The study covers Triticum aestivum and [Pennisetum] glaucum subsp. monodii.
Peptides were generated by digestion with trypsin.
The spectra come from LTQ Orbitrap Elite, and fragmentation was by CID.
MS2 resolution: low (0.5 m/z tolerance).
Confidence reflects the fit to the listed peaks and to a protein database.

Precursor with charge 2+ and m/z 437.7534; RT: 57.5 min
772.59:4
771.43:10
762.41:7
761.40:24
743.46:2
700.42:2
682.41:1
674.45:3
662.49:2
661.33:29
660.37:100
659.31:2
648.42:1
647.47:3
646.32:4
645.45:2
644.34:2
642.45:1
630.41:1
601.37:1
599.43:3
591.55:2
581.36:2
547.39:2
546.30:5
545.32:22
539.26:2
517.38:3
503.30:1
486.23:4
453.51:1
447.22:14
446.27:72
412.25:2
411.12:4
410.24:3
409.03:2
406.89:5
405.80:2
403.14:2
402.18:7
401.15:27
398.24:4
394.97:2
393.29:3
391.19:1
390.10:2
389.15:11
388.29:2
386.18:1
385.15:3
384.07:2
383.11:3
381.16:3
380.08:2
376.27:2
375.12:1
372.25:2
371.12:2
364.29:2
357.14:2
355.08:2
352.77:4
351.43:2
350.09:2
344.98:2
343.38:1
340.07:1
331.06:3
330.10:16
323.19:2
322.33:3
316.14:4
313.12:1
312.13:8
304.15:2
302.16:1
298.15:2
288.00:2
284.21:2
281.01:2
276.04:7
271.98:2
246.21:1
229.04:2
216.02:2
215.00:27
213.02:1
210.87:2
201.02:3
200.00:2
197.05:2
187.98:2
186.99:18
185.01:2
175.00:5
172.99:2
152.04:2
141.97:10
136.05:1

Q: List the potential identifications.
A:
- ITDVGLTR (very high)

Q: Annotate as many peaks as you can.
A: y1 at 175.00 | a2 at 186.99 | b2 at 215.00 | y2 at 276.04 | b3-H2O at 312.13 | b3 at 330.10 | y3-H2O at 371.12 | y3 at 389.15 | y3 13C at 390.10 | a4 at 401.15 | b4-H2O at 411.12 | y4 at 446.27 | y4 13C at 447.22 | b5 at 486.23 | y5 at 545.32 | y5 13C at 546.30 | b6 at 599.43 | y6 at 660.37 | y6 13C at 661.33 | b7 at 700.42 | y7 at 761.40 | y7 13C at 762.41

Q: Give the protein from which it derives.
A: Protein kinase domain-containing protein (CFC21_017821, A0A9R1E1Z8, Triticum aestivum), residues 462 to 469; number of other genes with the same peptide: 2.

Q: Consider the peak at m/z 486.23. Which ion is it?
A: Assignment for m/z 486.23: b5, i.e. the first 5 residues (ITDVG), charge 1+.